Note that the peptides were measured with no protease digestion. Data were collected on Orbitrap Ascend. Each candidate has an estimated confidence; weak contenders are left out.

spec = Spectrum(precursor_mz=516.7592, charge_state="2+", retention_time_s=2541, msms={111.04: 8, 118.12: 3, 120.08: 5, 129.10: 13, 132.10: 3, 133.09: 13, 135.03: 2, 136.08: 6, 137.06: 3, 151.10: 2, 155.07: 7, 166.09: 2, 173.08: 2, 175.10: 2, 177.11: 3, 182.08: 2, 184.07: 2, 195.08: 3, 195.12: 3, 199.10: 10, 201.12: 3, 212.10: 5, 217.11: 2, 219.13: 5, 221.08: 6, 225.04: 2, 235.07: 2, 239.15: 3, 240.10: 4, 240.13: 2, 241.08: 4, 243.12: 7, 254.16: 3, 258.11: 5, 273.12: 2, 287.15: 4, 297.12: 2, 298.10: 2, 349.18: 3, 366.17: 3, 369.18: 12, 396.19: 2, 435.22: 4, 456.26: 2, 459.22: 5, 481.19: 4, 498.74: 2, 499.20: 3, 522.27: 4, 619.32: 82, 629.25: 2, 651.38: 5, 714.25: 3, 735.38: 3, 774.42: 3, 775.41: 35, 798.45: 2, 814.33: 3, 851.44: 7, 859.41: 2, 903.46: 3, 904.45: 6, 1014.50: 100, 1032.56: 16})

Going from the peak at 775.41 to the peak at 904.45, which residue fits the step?
The gap is 129.04, which matches glutamate (E), residue mass 129.04.

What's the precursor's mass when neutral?
With 1.00728 as the proton mass, (m/z − 1.00728) × 2 = 1031.504 Da.

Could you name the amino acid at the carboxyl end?
Tyrosine (Y)

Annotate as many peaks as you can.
{"182.08": "y(1) +Y", "366.17": "y(3) +PS", "522.27": "y(4) +R", "619.32": "y(5) +P", "775.41": "y(7) +GV", "904.45": "y(8) +E", "258.11": "b(2) +QE", "851.44": "b(8)", "240.10": "b(2)-H2O", "241.08": "b(2)-NH3", "297.12": "b(3)-H2O", "298.10": "b(3)-NH3", "396.19": "b(4)-H2O", "136.08": "immonium Y"}

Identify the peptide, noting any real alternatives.
QEGVPRPSY, firm

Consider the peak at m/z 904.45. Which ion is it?
The ion y(8) gives the peak at m/z 904.45; it corresponds to the last 8 residues (EGVPRPSY), charge 1+.

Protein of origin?
Kinesin-like protein KIF20B (KIF20B, Q96Q89), residues 7 to 15.

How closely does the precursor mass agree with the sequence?
Error +0.2 ppm vs. calculated m/z 516.7591.

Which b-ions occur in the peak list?
b2 and b8.